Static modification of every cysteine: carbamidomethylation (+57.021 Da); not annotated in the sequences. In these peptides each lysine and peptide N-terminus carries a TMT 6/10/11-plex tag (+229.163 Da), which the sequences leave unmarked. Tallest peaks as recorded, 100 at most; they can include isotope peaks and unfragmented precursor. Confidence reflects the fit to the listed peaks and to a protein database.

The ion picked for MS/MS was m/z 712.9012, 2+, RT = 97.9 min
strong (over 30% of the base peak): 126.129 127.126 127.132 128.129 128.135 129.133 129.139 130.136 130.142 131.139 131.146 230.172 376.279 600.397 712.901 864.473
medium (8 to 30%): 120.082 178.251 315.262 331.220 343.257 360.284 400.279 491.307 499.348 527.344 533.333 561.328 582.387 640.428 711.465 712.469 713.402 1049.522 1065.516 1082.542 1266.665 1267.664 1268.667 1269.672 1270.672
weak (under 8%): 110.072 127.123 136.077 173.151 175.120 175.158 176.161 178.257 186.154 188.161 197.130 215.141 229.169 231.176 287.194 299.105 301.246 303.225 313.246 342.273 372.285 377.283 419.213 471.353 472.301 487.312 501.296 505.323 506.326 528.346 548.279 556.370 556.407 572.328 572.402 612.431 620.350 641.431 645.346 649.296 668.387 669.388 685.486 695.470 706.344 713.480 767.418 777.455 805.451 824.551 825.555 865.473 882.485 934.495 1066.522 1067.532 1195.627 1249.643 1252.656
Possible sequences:
#1 IW(diox)PFEDK 90%
Theoretical neutral mass: 1423.7753 Da
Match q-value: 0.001
Protein's organism: Desulfitobacterium hafniense
Fragment matches: 376.279 y1 +K; 491.307 y2 +D; 620.350 y3 +E; 767.418 y4 +F; 864.473 y5 +P; 1082.542 y6 +W(diox); 343.257 b1 +I; 561.328 b2 +W(diox); 805.451 b4 +PF; 934.495 b5 +E; 1049.522 b6 +D; 1065.516 y6-NH3; 315.262 a1; 533.333 a2; 777.455 a4; 712.901 precursor++; 120.082 immonium F; 230.172 cleaved tag; 126.129 reporter ion; 127.123 reporter ion; 127.126 reporter ion; 127.132 reporter ion; 128.129 reporter ion; 128.135 reporter ion; 129.133 reporter ion; 129.139 reporter ion; 130.136 reporter ion; 130.142 reporter ion; 131.139 reporter ion; 131.146 reporter ion; 231.176 cleaved tag M+1; 377.283 y1 M+1; 713.402 precursor++ M+1; 865.473 y5 M+1; 1066.522 y6-NH3 M+1

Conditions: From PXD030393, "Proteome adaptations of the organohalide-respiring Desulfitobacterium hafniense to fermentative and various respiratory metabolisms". Sample from Desulfitobacterium hafniense DCB-2. Conditions of this sample: strain: DCB-2; material: cells; extract: OFF-Gel peptide fraction; fraction: 02. Proteolytic enzyme: trypsin. Instrument: Orbitrap Fusion Lumos; fragmentation: HCD.